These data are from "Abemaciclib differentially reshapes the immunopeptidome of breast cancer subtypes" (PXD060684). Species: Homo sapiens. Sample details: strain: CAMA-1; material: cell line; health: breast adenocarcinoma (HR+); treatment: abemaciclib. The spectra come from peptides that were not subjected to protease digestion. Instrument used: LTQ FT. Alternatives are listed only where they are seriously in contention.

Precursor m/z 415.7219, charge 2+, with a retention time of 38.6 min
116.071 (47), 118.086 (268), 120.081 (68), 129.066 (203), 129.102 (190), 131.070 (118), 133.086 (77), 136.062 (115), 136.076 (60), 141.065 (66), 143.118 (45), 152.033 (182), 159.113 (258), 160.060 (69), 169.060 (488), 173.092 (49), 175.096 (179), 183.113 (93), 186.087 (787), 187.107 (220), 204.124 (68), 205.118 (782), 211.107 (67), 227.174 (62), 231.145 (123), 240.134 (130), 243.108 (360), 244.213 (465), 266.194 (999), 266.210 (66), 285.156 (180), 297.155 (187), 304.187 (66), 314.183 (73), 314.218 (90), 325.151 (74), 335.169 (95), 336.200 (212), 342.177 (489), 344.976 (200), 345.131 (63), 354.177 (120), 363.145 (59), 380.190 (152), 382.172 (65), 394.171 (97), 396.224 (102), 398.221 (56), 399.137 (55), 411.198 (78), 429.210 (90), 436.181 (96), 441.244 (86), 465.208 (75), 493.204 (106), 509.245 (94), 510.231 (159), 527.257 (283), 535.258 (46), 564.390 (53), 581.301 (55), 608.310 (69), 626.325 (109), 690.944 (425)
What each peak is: 118.086 (y1 +V), 205.118 (y2 +S), 304.187 (y3 +V), 186.087 (b2 +GQ), 285.156 (b3 +V), 342.177 (b4 +G), 527.257 (b6 +GQ), 626.325 (b7 +V), 187.107 (y2-H2O), 169.060 (b2-NH3), 325.151 (b4-NH3), 382.172 (b5-NH3), 509.245 (b6-H2O), 510.231 (b6-NH3), 608.310 (b7-H2O), 314.183 (a4), 243.108 (GGQ internal)
Plausible peptides:
1) GQVGGQVSV 0.99
Modified residues: none
Chemical formula: C34H59N11O13
Calculated mass: 829.4294 Da
Intensity explained: 42%
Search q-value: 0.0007
Source protein: Keratin, type I cytoskeletal 19 (KRT19, P08727)
Protein positions: 227-235
Measured neutral mass: 829.429 Da